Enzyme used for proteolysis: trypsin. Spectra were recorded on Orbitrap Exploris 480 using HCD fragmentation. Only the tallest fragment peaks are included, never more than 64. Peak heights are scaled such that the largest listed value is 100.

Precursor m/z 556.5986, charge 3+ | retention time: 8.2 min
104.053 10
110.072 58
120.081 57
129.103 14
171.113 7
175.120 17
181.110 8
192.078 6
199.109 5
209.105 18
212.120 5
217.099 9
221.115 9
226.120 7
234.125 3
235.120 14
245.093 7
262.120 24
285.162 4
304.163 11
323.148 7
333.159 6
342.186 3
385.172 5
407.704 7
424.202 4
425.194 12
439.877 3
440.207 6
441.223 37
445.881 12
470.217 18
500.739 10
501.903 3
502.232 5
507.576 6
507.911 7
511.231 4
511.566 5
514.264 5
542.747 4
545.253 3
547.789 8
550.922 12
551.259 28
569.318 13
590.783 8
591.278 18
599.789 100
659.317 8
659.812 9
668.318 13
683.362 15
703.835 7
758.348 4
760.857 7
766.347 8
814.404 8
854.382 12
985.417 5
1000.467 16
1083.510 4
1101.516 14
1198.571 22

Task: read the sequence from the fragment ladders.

A precursor at m/z 556.5986 with charge 3+ means a neutral mass of 1666.774 Da.

y ions in order from the C-terminus, measured from water plus a proton (19.018):
y1 175.120: +156.102 = R
y2 304.163: +129.043 = E
y3 441.223: +137.060 = H
y4 569.318: +128.095 = K
y5 683.362: +114.044 = N
y6 814.404: +131.042 = M
y(n) 1000.467: +186.063 = maybe W, or A + D, or E + G; order not shown
y(n) 1101.516: +101.049 = T
y(n) 1198.571: +97.055 = P
From the final y ion to the full peptide (MH+): 469.21 = an open gap

b series, N-terminal end first, starting from the mass of a proton (1.007):
b2 262.120: +261.113 = maybe F + N; order not shown
b3 333.159: +71.039 = A
b4 470.217: +137.058 = H
b6 668.318: +198.101 = maybe P + T; order not shown
b(n) 854.382: +186.064 = maybe W, or A + D, or E + G; order not shown
b(n) 985.417: +131.035 = M

Putting the steps together: [gap 261.113]AHPT[gap 186.064]MNKHER. This is not a full sequence.

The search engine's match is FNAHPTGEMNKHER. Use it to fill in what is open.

FN weighs 261.111, for the gap of 261.113.
GE weighs 186.064, for the gap of 186.064.
Calculated mass 1666.763 Da; observed 1666.774 Da.

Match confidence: secure
Peak identities: 104.053 immonium M; 110.072 immonium H; 120.081 immonium F; 171.113 int PT-CO; 175.120 y1; 181.110 int AH-CO; 199.109 int PT; 209.105 int AH; 221.115 y3^2+; 234.125 a2; 235.120 int HP; 245.093 b2-NH3; 262.120 b2; 285.162 y4^2+; 304.163 y2; 323.148 int NAH; 333.159 b3; 342.186 y5^2+; 385.172 int PTGE; 407.704 y6^2+; 441.223 y3; 445.881 y11^3+; 470.217 b4; 500.739 y8^2+; 507.576 y13^3+; 507.911 y13^3+ M+1; 542.747 y9-NH3^2+; 550.922 p-NH3^3+; 551.259 y9^2+; 569.318 y4; 590.783 y10-H2O^2+; 591.278 y10-NH3^2+; 599.789 y10^2+; 659.317 y11-H2O^2+; 668.318 b6; 683.362 y5; 703.835 y12^2+; 760.857 y13^2+; 814.404 y6; 854.382 b8; 985.417 b9; 1000.467 y8; 1083.510 y9-H2O; 1101.516 y9; 1198.571 y10